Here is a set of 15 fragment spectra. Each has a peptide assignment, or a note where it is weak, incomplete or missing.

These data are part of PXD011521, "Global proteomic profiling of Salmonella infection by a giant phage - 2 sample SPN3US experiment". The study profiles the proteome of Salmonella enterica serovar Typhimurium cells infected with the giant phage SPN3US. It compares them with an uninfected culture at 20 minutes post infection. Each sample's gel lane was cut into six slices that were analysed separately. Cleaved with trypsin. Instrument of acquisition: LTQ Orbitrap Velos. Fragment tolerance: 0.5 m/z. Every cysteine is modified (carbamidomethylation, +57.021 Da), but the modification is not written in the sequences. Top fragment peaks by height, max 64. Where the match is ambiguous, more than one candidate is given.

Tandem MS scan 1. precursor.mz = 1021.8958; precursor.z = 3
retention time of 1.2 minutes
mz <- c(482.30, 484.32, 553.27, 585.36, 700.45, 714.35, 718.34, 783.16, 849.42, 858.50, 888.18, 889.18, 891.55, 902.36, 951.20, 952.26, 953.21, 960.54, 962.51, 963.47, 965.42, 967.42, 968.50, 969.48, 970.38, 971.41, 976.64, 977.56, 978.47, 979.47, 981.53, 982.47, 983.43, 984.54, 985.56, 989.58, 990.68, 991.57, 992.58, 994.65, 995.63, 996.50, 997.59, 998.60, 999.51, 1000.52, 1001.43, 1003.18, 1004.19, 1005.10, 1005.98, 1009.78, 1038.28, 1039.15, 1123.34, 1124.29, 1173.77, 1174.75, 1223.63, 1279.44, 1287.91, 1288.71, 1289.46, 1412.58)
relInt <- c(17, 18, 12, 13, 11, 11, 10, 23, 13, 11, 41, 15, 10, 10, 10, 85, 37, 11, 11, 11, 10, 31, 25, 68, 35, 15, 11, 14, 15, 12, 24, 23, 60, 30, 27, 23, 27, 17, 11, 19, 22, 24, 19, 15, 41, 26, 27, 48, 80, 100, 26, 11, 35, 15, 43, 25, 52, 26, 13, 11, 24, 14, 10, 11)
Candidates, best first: {"GVYAVEVTGLGDKPLPGVANIGTRPTVAGVR": "90%"}
Mods: none | Formula: C136H227N39O41 | Explained intensity: 33% | Cleavages seen: 9 of 30 | Measured neutral mass: 3062.666 Da
Explained peaks: y19^2+ (952.26); b20^2+ (969.48); y24^2+ (1173.77); y30^3+ (1003.18); y23^2+ (1123.34); y18^2+ (888.18); y21^2+ (1038.28); y26^2+ (1287.91); b10 (989.58); y16^2+ or y24^3+ (783.16); y10-H2O (995.63); y6-NH3 (585.36); b9-H2O (858.50); b7-H2O (700.45); b20-H2O^2+ (960.54); y20^2+ (1009.78); b7 (718.34)

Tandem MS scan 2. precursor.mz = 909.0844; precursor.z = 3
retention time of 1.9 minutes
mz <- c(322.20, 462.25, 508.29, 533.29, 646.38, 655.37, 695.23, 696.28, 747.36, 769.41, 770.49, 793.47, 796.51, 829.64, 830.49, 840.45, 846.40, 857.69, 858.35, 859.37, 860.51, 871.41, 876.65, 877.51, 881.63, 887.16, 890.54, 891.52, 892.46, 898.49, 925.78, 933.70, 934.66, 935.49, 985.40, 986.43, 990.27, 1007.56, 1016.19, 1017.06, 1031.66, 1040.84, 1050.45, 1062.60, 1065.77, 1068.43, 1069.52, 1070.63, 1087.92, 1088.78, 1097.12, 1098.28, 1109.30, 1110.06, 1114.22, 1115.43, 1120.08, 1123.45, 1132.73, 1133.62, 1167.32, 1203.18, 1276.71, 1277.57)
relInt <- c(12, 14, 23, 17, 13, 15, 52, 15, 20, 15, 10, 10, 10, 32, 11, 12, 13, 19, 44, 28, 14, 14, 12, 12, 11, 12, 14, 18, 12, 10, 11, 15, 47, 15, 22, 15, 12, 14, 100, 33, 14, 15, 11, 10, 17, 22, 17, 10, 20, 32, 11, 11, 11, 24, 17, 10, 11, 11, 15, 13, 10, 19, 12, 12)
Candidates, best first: {"DYDSDVYPIPVIAYESENFWFR": "99%"}
Mods: none | Formula: C129H173N27O39 | Explained intensity: 44% | Cleavages seen: 11 of 21 | Measured neutral mass: 2724.231 Da
Explained peaks: y16^2+ (1016.19); b6 (695.23); y15^2+ (934.66); b7 (858.35); y13^2+ (829.64); b7 isotope (859.37); y3 (508.29); b9 (1068.43); y7 (985.40); y17^2+ (1065.77); b9 isotope (1069.52); y5 (769.41); y4 (655.37); b6 isotope (696.28); y7 isotope (986.43); y2 (322.20); y9 (1277.57); b9-H2O (1050.45); y6 (898.49)

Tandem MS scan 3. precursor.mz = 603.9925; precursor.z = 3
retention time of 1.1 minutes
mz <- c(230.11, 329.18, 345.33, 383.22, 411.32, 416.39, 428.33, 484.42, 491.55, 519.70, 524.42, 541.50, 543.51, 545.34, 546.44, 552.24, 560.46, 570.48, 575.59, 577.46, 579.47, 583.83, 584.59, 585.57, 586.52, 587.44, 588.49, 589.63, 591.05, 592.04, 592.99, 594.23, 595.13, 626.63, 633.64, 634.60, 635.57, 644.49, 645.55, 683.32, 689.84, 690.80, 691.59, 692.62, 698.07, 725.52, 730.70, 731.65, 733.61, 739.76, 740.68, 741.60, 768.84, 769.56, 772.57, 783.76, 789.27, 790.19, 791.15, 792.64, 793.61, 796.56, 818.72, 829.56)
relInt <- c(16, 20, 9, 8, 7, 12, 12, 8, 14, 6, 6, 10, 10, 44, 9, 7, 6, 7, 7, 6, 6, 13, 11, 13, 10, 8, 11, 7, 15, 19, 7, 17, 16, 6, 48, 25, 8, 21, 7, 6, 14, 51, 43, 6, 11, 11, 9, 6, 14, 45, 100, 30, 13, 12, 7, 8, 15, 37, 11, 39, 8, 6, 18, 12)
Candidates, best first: {"IIAGEIQANAGQVEAAVR": "90%"}
Mods: none | Formula: C77H132N24O26 | Explained intensity: 32% | Cleavages seen: 12 of 17 | Measured neutral mass: 1808.956 Da
Explained peaks: b13^2+ (633.64); y5 (545.34); y16^2+ (792.64); y6 (644.49); b17^2+ (818.72); b10^2+ (491.55); b15^2+ (733.61); b12^2+ (583.83); b16^2+ (768.84); y8 (829.56); y4 (416.39); b14^2+ (698.07); b7 (725.52); y11^2+ (543.51); y5 isotope (546.44); y3 (345.33); b5 (484.42); y6 isotope (645.55); y7 (772.57); b11^2+ (519.70); b8 (796.56)

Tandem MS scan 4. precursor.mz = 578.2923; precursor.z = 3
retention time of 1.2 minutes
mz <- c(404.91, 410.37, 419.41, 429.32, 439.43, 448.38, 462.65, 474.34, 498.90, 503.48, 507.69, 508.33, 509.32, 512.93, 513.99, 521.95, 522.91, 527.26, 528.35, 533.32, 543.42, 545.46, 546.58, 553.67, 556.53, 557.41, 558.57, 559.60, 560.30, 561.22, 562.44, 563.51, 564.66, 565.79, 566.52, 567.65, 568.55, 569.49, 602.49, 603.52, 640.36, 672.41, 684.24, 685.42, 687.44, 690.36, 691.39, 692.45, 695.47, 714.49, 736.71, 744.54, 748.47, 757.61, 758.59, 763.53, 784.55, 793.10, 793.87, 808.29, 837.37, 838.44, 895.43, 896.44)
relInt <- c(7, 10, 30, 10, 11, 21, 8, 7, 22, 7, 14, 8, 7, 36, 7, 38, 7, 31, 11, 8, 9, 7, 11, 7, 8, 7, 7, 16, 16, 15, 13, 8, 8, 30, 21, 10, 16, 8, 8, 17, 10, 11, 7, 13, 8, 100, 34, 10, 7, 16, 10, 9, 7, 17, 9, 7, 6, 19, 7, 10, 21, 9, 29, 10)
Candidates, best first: {"DTHEHAKAGNINNALK": "85%"}
Mods: none | Formula: C72H117N25O25 | Explained intensity: 18% | Cleavages seen: 5 of 15 | Measured neutral mass: 1731.855 Da
Explained peaks: y13^2+ (690.36); y10^2+ (521.95); y6 (672.41); b7^2+ (410.37); b9^2+ (474.34)

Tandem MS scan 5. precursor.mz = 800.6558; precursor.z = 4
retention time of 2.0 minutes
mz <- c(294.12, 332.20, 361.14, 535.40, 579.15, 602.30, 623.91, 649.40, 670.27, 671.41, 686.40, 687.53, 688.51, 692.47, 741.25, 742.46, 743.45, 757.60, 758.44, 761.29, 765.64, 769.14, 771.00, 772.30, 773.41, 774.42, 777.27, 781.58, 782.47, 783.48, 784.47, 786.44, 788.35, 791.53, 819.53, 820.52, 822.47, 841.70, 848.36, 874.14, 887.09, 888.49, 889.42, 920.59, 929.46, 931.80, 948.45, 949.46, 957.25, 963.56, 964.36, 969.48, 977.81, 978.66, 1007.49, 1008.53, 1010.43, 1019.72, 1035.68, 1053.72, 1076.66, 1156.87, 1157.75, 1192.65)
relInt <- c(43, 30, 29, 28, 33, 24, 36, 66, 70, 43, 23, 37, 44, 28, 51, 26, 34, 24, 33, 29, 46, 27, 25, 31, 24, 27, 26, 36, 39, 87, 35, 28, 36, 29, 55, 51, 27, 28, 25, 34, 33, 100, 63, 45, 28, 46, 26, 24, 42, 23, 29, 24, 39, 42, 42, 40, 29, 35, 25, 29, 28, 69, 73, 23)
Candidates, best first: {"LFAPLQAM[Oxidation]PFIDGTEVDYVQEGLNQLFK": "90%"}
Mods: oxidation on M8 | Formula: C148H223N33O44S | Explained intensity: 35% | Cleavages seen: 15 of 27 | Measured neutral mass: 3198.594 Da
Explained peaks: b8 (888.49); b6 (670.27); y20^2+ (1156.87); y5 (649.40); b8 isotope (889.42); y7 (819.53); b7 (741.25); b17^2+ (931.80); y16^2+ (920.59); y2 (294.12); y17^2+ (977.81); b16^2+ (874.14); b3 (332.20); b19-H2O^2+ (1053.72); y14^2+ (841.70); y4 (535.40); y9 (1076.66); y8 (948.45)

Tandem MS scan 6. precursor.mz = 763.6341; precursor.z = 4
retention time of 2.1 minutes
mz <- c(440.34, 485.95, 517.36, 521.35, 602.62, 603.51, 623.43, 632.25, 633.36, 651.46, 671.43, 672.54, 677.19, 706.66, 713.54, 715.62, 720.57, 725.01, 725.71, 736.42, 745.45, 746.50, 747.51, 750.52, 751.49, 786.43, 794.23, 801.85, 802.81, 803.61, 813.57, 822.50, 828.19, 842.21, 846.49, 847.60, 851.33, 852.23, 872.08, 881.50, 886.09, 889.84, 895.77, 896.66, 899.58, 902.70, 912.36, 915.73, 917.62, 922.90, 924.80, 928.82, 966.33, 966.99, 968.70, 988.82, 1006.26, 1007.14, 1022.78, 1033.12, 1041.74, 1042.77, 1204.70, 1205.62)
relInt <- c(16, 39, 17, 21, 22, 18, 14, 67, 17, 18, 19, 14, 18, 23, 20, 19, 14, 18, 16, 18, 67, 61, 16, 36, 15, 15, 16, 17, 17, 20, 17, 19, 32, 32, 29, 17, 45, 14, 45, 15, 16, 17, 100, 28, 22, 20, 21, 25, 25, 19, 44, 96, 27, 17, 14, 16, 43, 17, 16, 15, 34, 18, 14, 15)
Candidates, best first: {"EVGEATAAGLAAYFGTLEALQAATIDELQK": "90%"}
Mods: none | Formula: C135H215N33O47 | Explained intensity: 34% | Cleavages seen: 14 of 29 | Measured neutral mass: 3050.507 Da
Explained peaks: y5 (632.25); y6 (745.45); y16^2+ (851.33); y17^2+ (924.80); y18^2+ (1006.26); b11^2+ or b5 (485.95); y19^2+ (1041.74); y7 (846.49); y8 (917.62); b10 (899.58); y13^2+ (715.62); y15^2+ (822.50); y5 isotope (633.36); y7 isotope (847.60); y4 (517.36); b10-H2O (881.50); b9 (786.43); b20^2+ (968.70); b13 (1204.70)

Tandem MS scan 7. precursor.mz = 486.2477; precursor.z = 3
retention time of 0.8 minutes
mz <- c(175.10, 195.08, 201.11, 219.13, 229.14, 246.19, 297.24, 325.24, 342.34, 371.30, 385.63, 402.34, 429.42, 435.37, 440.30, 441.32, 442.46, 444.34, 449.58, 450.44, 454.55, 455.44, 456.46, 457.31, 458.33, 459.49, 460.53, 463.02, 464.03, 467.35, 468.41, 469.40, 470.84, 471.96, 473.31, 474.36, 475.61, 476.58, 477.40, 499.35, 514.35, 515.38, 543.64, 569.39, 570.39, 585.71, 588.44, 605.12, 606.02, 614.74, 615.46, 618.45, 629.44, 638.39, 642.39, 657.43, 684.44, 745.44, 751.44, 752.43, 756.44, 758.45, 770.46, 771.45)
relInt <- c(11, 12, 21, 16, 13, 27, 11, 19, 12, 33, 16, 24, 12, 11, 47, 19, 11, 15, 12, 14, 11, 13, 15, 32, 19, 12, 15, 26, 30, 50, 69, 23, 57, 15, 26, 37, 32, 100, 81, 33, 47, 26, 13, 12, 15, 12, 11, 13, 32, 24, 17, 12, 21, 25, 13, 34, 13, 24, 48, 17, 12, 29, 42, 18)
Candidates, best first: {"DLDLNASASAQPVR": "90%"}
Mods: none | Formula: C60H101N19O23 | Explained intensity: 16% | Cleavages seen: 8 of 13 | Measured neutral mass: 1455.721 Da
Explained peaks: b10-H2O^2+ (470.84); y6 (657.43); y4 (499.35); y3 (371.30); b4 (457.31); a2 (201.11); y5 (570.39); b6 (642.39); b2 (229.14); y1 (175.10)

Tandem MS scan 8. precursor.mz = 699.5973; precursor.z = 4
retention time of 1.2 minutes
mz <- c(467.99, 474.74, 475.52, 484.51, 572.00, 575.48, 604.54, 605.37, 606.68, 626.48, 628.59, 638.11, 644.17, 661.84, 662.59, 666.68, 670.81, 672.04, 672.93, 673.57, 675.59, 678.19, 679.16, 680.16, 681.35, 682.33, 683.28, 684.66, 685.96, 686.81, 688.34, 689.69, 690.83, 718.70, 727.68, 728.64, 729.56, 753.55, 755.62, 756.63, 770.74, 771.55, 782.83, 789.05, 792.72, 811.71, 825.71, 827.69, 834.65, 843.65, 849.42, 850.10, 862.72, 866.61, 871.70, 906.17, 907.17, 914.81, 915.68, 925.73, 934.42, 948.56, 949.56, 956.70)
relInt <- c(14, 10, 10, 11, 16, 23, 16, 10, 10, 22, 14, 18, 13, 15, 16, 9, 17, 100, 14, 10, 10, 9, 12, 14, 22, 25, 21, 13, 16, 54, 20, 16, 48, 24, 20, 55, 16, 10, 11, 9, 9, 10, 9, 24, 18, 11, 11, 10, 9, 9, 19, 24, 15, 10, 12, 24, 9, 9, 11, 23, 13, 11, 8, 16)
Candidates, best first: {"IYHPELLTSGTQISLCEDAANHIGR": "90%"}
Mods: only the fixed ones | Formula: C120H191N35O40S | Explained intensity: 20% | Cleavages seen: 5 of 24 | Measured neutral mass: 2794.360 Da
Explained peaks: y12^2+ (672.04); y13^2+ (728.64); b13^2+ (727.68); b12^2+ (670.81); y16^2+ (871.70); b7 (866.61); b15^2+ (827.69)

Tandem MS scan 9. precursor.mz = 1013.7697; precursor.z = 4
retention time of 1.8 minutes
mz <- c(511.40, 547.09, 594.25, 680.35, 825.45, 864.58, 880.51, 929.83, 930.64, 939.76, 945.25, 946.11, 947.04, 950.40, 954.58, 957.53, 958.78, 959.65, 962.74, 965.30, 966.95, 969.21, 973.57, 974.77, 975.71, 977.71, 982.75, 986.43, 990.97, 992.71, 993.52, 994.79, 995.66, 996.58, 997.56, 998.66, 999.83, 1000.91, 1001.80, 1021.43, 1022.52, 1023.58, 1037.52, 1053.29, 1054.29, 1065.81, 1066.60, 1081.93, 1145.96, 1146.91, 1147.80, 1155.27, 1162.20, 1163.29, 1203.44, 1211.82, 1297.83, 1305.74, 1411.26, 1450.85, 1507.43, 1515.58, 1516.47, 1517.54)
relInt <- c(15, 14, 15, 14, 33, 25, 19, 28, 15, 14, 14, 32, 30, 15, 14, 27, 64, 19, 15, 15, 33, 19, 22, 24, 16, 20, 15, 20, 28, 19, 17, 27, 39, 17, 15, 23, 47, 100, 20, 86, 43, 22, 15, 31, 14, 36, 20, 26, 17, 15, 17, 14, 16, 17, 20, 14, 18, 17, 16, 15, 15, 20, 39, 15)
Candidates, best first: {"ILDAHM[Oxidation]QPMPPGVAGDLYLTGIQLAQGYLGRPDLTASR": "50%", "ILDAHMQPM[Oxidation]PPGVAGDLYLTGIQLAQGYLGRPDLTASR": "10%"}
Localization is not certain.
Measured neutral mass: 4051.050 Da
Explained peaks, assuming the first: y29^3+ (1000.91); y18^2+ (958.78); y20^2+ (1065.81); b7 (825.45); b9 (1053.29); b17^2+ (880.51); y12 (1305.74); y9-H2O (954.58); b9 isotope (1054.29)

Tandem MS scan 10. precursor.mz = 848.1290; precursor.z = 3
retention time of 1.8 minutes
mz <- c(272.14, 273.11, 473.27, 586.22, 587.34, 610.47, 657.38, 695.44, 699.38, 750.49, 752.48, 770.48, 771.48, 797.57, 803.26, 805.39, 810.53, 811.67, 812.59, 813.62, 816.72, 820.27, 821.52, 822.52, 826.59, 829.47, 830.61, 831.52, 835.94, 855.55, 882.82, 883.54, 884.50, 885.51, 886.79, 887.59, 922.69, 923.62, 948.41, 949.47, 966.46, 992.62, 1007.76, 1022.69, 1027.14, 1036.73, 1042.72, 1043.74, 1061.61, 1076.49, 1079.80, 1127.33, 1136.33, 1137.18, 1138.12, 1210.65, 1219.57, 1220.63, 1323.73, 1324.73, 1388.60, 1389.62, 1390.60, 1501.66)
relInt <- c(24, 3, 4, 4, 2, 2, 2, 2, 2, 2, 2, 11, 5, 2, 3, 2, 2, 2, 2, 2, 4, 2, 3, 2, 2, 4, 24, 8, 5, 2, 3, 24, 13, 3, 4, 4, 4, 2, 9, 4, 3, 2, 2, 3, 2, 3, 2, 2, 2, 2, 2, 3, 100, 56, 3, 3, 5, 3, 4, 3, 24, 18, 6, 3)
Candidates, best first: {"LPLFDLAIPTELPGVDTHILDPR": "90%"}
Mods: none | Formula: C118H188N28O34 | Explained intensity: 55% | Cleavages seen: 10 of 22 | Measured neutral mass: 2541.365 Da
Explained peaks: b21^2+ (1136.33); y15^2+ (830.61); y2 (272.14); b8 (883.54); b8 isotope (884.50); b7 (770.48); y8-H2O (948.41); b7 isotope (771.48); y11 (1219.57); b5 (586.22); b12 (1323.73); y17^2+ (922.69); y8 (966.46); y11 isotope (1220.63); b12 isotope (1324.73); y19^2+ (1036.73); b11 (1210.65); b7-H2O (752.48); a8 (855.55); y11^2+ (610.47); b6 (699.38); y6 (750.49); b5 isotope (587.34)

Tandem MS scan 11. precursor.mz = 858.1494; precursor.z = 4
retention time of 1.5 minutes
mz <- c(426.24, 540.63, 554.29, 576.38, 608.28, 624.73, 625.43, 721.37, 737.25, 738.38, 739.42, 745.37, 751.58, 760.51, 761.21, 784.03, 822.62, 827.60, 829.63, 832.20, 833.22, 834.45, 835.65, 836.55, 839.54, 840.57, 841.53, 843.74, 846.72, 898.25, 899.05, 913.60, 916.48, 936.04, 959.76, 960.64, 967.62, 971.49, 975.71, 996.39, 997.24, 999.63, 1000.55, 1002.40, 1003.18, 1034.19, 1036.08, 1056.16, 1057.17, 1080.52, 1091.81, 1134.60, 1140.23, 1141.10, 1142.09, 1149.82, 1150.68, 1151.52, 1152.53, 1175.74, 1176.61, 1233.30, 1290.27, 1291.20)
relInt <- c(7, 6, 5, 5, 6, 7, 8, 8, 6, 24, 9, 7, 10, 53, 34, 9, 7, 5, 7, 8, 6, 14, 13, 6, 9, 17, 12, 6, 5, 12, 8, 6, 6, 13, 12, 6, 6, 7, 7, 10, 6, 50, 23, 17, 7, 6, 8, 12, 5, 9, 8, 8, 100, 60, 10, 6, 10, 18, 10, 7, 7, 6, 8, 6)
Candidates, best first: {"NPDVQALLNDAPALGDYLDDDSREHFAGLCK": "90%"}
Mods: only the fixed ones | Formula: C147H225N41O52S | Explained intensity: 53% | Cleavages seen: 11 of 30 | Measured neutral mass: 3428.568 Da
Explained peaks: y20^2+ (1140.23); y20^3+ (760.51); y17^2+ (999.63); b7 (738.38); b11 (1151.52); y27^3+ (1002.40); b8-NH3 (834.45); y25^3+ (936.04); y26^3+ (959.76); y18^2+ or b20^2+ (1056.16); y24^3+ (898.25); b11 isotope (1152.53); b7 isotope (739.42); y21^3+ (784.03); b10 (1080.52); b6 (625.43); y23^2+ (1290.27); b11-NH3 (1134.60); b7-NH3 (721.37); b4 (426.24); y21^2+ (1175.74); b15^2+ (745.37); b6-NH3 (608.28); y22^2+ (1233.30); y15^2+ (913.60); b5 (554.29)

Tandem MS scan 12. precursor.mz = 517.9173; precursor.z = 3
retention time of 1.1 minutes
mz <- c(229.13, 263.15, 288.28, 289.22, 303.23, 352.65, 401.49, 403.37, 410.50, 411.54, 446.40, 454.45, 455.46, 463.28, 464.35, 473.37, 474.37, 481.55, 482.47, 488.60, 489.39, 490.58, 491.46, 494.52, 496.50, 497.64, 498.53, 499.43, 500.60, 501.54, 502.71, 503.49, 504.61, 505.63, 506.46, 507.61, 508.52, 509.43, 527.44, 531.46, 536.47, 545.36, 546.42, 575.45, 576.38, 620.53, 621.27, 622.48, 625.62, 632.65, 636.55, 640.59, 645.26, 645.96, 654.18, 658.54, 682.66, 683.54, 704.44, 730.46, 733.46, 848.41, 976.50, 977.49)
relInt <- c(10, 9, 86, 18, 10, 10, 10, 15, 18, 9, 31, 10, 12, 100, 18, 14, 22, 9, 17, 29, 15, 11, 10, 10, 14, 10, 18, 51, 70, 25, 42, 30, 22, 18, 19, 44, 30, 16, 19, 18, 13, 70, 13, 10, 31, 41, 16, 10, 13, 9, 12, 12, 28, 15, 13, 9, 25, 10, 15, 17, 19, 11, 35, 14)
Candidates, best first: {"YVIDELDQICQR": "99%"}
Mods: only the fixed ones | Formula: C66H106N18O23S | Explained intensity: 28% | Cleavages seen: 7 of 11 | Measured neutral mass: 1550.730 Da
Explained peaks: y3 (463.28); b9^2+ (545.36); b8 (976.50); y4 (576.38); b6 (733.46); y6^2+ (410.50); y8^2+ (531.46); y3 isotope (464.35); y5 (704.44); b8 isotope (977.49); b10^2+ (625.62); b9-H2O^2+ (536.47); b7 (848.41); y2 (303.23); b2 (263.15)

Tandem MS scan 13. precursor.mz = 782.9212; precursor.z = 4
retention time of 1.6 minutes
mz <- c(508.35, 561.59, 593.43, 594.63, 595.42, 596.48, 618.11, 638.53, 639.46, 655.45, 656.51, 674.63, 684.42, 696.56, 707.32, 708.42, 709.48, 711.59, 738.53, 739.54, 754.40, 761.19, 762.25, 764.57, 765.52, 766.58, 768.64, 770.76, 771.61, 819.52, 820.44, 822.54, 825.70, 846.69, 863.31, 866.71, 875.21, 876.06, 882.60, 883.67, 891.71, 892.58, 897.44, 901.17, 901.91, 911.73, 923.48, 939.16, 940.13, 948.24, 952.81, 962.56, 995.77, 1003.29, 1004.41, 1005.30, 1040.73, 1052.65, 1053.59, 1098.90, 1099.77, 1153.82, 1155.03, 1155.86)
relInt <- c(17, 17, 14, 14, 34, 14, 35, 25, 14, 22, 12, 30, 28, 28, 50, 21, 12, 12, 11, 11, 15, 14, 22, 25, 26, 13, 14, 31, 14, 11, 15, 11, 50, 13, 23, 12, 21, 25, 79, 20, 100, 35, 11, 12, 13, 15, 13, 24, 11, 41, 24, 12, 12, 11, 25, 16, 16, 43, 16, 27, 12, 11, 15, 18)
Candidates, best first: {"GGTVLNIPQQLILPDTVHEGIIINSAEMR": "90%"}
Mods: none | Formula: C137H230N38O43S | Explained intensity: 25% | Cleavages seen: 7 of 28 | Measured neutral mass: 3127.656 Da
Explained peaks: y16^2+ (891.71); y6 (707.32); y22^3+ (825.70); y17^2+ (948.24); b21^2+ (1098.90); b7 (655.45); y6 isotope (708.42); y7 (820.44); y5 (593.43); b7 isotope (656.51)

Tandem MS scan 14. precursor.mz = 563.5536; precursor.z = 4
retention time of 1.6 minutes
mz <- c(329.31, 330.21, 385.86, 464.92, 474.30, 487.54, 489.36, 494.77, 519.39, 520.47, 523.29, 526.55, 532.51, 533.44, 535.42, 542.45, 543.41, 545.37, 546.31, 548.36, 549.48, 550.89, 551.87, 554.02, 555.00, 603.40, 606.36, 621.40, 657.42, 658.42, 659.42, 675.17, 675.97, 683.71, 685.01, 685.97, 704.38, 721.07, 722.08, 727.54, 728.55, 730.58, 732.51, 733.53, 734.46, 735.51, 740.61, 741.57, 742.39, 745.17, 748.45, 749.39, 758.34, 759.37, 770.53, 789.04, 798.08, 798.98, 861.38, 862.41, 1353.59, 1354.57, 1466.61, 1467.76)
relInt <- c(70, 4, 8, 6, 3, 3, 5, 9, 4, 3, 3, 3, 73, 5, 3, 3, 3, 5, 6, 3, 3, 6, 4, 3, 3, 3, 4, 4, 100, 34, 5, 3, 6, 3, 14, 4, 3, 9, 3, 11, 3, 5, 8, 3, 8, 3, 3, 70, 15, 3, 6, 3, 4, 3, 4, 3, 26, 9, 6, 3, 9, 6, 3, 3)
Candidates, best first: {"LDYTLKPMDFSGIIPALQTK": "90%"}
Mods: none | Formula: C104H167N23O30S | Explained intensity: 54% | Cleavages seen: 6 of 19 | Measured neutral mass: 2250.185 Da
Explained peaks: y6 (657.42); y6^2+ (329.31); b13^2+ (741.57); y6 isotope (658.42); b14^2+ (798.08); b12^2+ (685.01); b13-H2O^2+ (732.51); y7^2+ (385.86); b6 (734.46); y4 (489.36); y7 (770.53); b5 (606.36); b6 isotope (735.51)

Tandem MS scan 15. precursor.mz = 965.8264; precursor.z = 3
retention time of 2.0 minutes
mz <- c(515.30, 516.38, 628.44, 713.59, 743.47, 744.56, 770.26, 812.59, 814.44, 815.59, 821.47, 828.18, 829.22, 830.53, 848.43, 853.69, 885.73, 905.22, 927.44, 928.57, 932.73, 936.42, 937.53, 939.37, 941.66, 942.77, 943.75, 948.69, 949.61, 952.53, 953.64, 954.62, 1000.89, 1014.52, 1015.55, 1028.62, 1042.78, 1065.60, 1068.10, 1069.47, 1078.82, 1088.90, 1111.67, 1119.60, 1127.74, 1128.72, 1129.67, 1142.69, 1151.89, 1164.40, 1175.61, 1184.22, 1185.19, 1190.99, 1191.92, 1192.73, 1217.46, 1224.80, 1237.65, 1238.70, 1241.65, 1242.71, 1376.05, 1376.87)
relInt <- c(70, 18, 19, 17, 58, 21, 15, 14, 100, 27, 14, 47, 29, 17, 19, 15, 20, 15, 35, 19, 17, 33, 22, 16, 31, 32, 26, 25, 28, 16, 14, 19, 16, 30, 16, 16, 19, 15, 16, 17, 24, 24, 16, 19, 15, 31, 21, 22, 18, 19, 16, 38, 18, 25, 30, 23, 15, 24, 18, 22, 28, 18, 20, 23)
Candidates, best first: {"TGKPITAEAENAADWVLNSLADLPSAIK": "90%"}
Mods: none | Formula: C128H207N33O43 | Explained intensity: 44% | Cleavages seen: 10 of 27 | Measured neutral mass: 2894.457 Da
Explained peaks: y8 (814.44); y5 (515.30); y7 (743.47); b16^2+ (828.18); y9 (927.44); y11 (1128.72); b18^2+ (941.66); y10 (1014.52); y12 (1241.65); y18^2+ (949.61); y8 isotope (815.59); b23^2+ or y23-H2O^2+ (1190.99); y11 isotope (1129.67); y7 isotope (744.56); y6 (628.44); y9 isotope (928.57); y5 isotope (516.38); y12 isotope (1242.71); b21-H2O^2+ (1068.10); y10 isotope (1015.55); y15^2+ (821.47)